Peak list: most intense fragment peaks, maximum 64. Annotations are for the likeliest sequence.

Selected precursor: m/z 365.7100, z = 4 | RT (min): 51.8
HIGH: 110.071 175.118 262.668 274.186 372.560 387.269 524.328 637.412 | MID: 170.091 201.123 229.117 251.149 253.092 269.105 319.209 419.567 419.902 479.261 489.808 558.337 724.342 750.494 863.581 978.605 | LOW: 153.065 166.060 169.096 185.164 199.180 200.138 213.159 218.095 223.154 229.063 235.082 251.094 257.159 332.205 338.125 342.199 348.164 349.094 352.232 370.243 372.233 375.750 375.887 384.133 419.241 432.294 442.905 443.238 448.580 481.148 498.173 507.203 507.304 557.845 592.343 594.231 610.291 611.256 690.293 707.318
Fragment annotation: 175.118 = y1, 274.186 = y2, 387.269 = y3, 524.328 = y4, 262.668 = y4(2+), 637.412 = y5, 319.209 = y5(2+), 750.494 = y6, 375.750 = y6(2+), 863.581 = y7, 432.294 = y7(2+), 978.605 = y8, 489.808 = y8(2+), 558.337 = y9(2+), 372.560 = y9(3+), 257.159 = y2-NH3, 370.243 = y3-NH3, 507.304 = y4-NH3, 185.164 = internal LV-CO, 201.123 = internal N[Deamidated]L-CO, 213.159 = internal LV, 223.154 = internal IH-CO, 229.117 = internal N[Deamidated]L, 251.149 = internal IH, 253.092 = internal HN[Deamidated], 269.105 = internal MH, 342.199 = internal N[Deamidated]LL, 384.133 = internal MHN[Deamidated], 479.261 = internal HN[Deamidated]LL, 498.173 = internal NMHN[Deamidated], 110.071 = H immonium
Rank 1: VNMHN[Deamidated]LLIHLVR [confident, 98%]
Mods: deamidation on N5 | Molecular formula: C65H110N20O16S | Monoisotopic mass: 1458.8129 Da | Matched intensity: 76% | Cleavages seen: 9 of 11 | Protein's organism: Homo sapiens | Stretches of unproven order: V1-M3

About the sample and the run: In terms of species, the sample is from Homo sapiens. Enzymatic digestion was performed using trypsin. Spectra were acquired by HCD fragmentation.